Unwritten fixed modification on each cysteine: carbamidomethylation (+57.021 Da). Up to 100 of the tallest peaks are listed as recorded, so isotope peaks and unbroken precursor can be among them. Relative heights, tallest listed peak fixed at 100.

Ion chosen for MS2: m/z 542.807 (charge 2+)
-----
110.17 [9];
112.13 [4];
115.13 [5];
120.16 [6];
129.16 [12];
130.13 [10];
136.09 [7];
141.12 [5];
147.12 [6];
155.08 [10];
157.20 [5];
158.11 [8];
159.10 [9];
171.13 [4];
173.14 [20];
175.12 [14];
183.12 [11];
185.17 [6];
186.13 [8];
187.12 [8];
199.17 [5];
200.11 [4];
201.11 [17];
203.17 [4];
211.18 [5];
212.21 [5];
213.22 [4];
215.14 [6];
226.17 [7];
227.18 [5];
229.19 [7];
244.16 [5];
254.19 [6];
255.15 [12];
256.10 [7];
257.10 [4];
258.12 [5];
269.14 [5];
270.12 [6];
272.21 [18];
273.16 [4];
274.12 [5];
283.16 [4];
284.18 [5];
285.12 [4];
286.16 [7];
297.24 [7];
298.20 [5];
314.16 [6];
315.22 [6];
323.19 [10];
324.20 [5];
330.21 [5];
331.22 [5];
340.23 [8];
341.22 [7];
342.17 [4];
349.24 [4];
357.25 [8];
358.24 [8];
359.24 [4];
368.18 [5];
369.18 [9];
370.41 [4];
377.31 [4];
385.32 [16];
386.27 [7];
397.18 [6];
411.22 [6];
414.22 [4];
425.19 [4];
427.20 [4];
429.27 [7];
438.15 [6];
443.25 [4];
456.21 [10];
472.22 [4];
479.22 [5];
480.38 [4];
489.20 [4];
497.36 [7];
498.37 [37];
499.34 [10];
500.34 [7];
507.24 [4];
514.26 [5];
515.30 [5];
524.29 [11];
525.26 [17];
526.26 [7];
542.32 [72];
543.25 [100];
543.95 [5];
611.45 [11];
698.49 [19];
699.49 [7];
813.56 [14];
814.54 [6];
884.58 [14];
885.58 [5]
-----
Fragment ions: 175.12 y(1) +R, 272.21 y(2) +P, 385.32 y(3) +L, 498.37 y(4) +I, 611.45 y(5) +I, 698.49 y(6) +S, 813.56 y(7) +D, 884.58 y(8) +A, 201.11 b(2) +EA, 157.20 y(1)-H2O, 158.11 y(1)-NH3, 183.12 b(2)-H2O, 369.18 b(4)-H2O, 456.21 b(5)-H2O, 173.14 a(2), 244.16 a(3), 255.15 y(2)-NH3 or b(3)-NH3, 499.34 y(4) isotope, 699.49 y(6) isotope, 814.54 y(7) isotope, 885.58 y(8) isotope
Interpretation: EAADSIILPR
Match confidence: almost certain
Mods: none
Intensity explained: 30%
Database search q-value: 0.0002
Precursor neutral mass: 1083.599 Da
Order not fixed by the main ion series: E1-A2

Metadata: The biological material was derived from Trypanosoma brucei. The sample: strain: procyclic form 29-13; material: mitochondrial extract; extract: streptavidin pulldown of biotinylated proteins; genotype: RESC8-TurboID, RESC14 RNAi. The protease here was trypsin. The instrument was Orbitrap Fusion Lumos, and the fragmentation method was HCD. The fragment scans are low resolution (about ±0.5 m/z).